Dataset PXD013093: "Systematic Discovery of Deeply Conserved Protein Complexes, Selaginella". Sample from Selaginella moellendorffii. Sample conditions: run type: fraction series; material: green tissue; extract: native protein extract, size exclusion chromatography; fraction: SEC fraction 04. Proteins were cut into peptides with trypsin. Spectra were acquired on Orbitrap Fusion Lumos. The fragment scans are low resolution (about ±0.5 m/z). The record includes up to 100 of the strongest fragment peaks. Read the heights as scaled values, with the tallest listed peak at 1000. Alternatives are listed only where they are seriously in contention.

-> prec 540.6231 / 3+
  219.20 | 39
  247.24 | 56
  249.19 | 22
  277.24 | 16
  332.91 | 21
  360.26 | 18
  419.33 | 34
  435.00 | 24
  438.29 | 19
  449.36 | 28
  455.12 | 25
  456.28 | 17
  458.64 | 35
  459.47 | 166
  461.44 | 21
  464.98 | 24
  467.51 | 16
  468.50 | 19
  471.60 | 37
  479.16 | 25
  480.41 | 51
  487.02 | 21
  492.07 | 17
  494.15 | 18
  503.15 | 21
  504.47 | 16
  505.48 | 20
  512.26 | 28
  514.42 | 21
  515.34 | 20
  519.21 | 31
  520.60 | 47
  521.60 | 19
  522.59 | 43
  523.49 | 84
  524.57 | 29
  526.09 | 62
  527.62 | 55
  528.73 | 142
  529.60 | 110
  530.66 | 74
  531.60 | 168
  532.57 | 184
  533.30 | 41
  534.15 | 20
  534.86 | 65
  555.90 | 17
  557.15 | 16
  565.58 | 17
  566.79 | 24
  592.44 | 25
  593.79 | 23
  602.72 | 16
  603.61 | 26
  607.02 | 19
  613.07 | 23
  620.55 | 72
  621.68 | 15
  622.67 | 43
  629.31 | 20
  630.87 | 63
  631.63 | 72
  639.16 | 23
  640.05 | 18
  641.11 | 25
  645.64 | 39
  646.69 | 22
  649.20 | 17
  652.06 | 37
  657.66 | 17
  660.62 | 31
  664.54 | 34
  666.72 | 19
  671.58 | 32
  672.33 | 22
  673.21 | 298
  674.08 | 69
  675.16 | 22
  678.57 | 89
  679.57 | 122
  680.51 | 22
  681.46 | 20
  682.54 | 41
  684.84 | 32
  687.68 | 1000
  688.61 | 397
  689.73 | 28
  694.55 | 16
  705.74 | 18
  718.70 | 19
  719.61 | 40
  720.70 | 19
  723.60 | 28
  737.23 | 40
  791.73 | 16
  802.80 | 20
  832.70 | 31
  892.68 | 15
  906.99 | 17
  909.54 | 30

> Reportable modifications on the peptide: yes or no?
No, nothing to report.

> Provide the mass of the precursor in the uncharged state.
Result 1618.847 Da; calc: (m/z − 1.00728) × 3.

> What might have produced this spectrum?
- FVLETAHSAVNYIR [95%]

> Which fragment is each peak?
  687.68 y12++
  247.24 b2+
  528.73 b10++
  678.57 y12-H2O++

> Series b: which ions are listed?
b2 and b10.

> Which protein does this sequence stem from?
Lysine--tRNA ligase (SELMODRAFT_186810, D8TA95), residues 190 to 203; number of other genes with the same peptide: 1.

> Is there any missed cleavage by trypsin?
Zero missed sites.